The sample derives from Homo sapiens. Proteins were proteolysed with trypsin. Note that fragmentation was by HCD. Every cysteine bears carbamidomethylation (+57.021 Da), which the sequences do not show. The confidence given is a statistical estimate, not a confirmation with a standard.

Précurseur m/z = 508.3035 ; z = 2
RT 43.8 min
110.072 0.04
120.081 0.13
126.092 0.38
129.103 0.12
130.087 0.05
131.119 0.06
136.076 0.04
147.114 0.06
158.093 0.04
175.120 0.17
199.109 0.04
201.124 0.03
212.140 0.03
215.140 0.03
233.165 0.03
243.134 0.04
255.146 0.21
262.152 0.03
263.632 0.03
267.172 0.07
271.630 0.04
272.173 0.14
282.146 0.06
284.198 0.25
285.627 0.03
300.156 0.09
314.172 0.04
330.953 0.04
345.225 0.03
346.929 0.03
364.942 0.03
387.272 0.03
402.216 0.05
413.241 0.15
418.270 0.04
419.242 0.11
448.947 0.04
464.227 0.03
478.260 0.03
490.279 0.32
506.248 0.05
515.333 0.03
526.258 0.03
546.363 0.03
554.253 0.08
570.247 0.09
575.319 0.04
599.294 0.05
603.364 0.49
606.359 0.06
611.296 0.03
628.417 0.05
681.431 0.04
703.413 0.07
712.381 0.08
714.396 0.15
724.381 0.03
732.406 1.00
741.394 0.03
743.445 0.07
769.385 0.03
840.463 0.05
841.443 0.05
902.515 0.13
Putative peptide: [Acetyl]-LKEIAFPR
Reliability: fairly high, 90%
Other possibilities: LK[Acetyl]EIAFPR [very low, 5%]
The fragments leave the site open.
Mods: acetylation on the N-terminus
Chemical formula: C48H78N12O12
Monoisotopic mass: 1014.5862 Da
Mass error: +6.1 ppm
Protein: AMSH-like protease (STAMBPL1, Q96FJ0)
Observed mass: 1014.592 Da
Order taken from the database: L1-K2
Annotation for the first candidate:
y6 732.406
y5 603.364
y4 490.279
b2 284.198
y2-NH3 255.146
y1 175.120
b3 413.241
y6-H2O 714.396
y2 272.173
immonium F 120.081
y3 419.242
b2-NH3 267.172
y3-NH3 402.216
y1-NH3 158.093
internal EIA 314.172
internal EI 243.134
internal EI-CO 215.140